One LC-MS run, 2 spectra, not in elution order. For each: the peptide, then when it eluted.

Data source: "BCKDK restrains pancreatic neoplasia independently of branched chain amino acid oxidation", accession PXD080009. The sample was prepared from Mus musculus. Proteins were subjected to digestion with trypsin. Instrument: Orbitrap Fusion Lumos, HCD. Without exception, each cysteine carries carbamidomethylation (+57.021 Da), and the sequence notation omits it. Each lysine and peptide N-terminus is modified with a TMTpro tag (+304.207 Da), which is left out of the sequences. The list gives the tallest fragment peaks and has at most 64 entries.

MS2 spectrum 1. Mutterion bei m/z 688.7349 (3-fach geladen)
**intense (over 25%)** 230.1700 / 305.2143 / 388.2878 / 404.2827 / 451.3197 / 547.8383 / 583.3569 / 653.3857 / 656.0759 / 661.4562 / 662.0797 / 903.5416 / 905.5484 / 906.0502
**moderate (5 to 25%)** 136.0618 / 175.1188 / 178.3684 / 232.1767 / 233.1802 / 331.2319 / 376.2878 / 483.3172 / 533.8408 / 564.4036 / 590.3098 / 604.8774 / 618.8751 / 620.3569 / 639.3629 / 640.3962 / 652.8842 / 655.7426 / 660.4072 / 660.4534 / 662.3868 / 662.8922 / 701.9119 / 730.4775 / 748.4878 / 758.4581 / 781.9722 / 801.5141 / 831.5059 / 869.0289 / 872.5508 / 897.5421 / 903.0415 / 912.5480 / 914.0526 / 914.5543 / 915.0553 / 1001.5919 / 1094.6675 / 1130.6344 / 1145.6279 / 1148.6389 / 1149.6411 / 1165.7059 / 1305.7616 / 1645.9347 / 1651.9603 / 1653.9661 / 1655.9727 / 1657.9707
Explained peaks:
* 451.3197 = y1
* 564.4036 = y2
* 661.4562 = y3
* 331.2319 = y3++
* 404.2827 = b1
* 483.3172 = b3++
* 1094.6675 = b4
* 547.8383 = b4++
* 1165.7059 = b5
* 583.3569 = b5++
* 618.8751 = b6++
* 730.4775 = y4-H3PO4
* 801.5141 = y5-H3PO4
* 872.5508 = y6-H3PO4
* 1001.5919 = y7-H3PO4
* 1130.6344 = y8-H3PO4
* 781.9722 = y9-H3PO4++
* 1305.7616 = b7-H3PO4
* 653.3857 = b7-H3PO4++
* 701.9119 = b8-H3PO4++
* 758.4581 = b9-H3PO4++
* 376.2878 = a1
* 656.0759 = precursor-H3PO4+++
* 305.2143 = whole tag
Peptide candidates:
1. VKEEAAS[Phospho]PLK, confident
RT: 76.3 min

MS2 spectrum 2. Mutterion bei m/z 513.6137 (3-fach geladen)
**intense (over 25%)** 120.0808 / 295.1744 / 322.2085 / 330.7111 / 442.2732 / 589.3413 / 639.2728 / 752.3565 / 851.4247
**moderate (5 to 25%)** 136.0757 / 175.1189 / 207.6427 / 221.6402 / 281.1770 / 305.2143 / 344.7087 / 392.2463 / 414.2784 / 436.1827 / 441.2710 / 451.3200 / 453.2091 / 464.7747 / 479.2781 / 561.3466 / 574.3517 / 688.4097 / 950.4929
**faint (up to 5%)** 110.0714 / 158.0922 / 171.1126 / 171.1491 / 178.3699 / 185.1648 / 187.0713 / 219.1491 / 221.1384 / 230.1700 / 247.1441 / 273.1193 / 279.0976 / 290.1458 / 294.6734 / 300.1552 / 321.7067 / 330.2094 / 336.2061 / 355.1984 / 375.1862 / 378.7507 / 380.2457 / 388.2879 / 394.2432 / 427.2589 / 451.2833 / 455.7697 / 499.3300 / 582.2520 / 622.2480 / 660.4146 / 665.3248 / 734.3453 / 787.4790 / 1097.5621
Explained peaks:
* 175.1189 = y1
* 290.1458 = y2
* 453.2091 = y3
* 582.2520 = y4
* 639.2728 = y5
* 752.3565 = y6
* 851.4247 = y7
* 950.4929 = y8
* 1097.5621 = y9
* 442.2732 = b1
* 221.6402 = b1++
* 589.3413 = b2
* 295.1744 = b2++
* 688.4097 = b3
* 344.7087 = b3++
* 787.4790 = b4
* 394.2432 = b4++
* 158.0922 = y1-NH3
* 273.1193 = y2-NH3
* 436.1827 = y3-NH3
* 622.2480 = y5-NH3
* 734.3453 = y6-H2O
* 414.2784 = a1
* 561.3466 = a2
* 660.4146 = a3
* 171.1126 = int. LG
* 187.0713 = int. GE
* 219.1491 = int. FV-CO
* 247.1441 = int. FV
* 279.0976 = int. YD
* 300.1552 = int. LGE
* 110.0714 = H immonium
* 120.0808 = F immonium
* 136.0757 = Y immonium
* 305.2143 = whole tag
Peptide candidates:
1. HFVVLGEYDR, confident
RT: 89.8 min